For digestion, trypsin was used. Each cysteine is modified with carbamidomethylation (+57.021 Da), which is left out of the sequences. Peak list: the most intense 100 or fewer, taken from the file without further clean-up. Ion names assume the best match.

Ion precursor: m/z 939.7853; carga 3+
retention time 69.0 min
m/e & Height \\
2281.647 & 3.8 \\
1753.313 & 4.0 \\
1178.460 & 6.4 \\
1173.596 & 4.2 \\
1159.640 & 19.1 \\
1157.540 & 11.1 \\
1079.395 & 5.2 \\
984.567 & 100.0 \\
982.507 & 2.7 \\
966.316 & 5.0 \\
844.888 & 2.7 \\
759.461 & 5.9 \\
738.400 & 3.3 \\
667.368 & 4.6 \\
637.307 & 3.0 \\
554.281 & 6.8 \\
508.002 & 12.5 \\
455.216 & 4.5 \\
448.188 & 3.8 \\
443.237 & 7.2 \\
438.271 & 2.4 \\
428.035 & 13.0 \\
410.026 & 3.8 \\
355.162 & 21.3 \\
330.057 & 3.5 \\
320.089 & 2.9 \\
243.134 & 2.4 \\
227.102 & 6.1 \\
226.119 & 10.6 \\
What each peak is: 226.119: internal PQ, 227.102: internal PE, 243.134: internal EL, 355.162: internal PEQ, 438.271: internal IPQV, 759.461: y7+, 966.316: b7+, 984.567: y9+, 1079.395: b8+, 1178.460: b9+
Candidates, best first:
* ECSHYCELVSTPEQIPQVLAVAMR (0.60)
Precursor neutral mass: 2816.334 Da